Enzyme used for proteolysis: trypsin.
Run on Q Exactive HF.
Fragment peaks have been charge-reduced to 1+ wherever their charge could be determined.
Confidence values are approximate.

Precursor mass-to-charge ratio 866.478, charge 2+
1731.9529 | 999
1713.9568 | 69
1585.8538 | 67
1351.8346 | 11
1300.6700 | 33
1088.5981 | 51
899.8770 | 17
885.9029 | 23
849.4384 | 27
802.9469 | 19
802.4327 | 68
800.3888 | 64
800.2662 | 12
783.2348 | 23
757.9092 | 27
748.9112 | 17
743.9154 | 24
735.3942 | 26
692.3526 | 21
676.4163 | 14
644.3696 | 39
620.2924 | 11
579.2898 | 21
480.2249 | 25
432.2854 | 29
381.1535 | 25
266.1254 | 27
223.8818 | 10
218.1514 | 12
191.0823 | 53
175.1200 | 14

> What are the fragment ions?
y2+ +AK at 218.1514 | y4+ +TI at 432.2854 | y6+ +PD at 644.3696 | y12+ at 1351.8346 | y12++ at 676.4163 | b3+ +AGH at 266.1254 | b4+ +D at 381.1535 | b5+ +V at 480.2249 | b6+ +V at 579.2898 | b7+ +R at 735.3942 | b10+ +PQK at 1088.5981 | b12+ +PD at 1300.6700 | b14++ +TI at 757.9092 | b15+ +A at 1585.8538 | b13-H2O++ at 692.3526 | b14-H2O++ at 748.9112 | precursor+ at 1731.9529

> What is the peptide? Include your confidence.
AGHDVVRPQKPDTIAK (confidence 99%)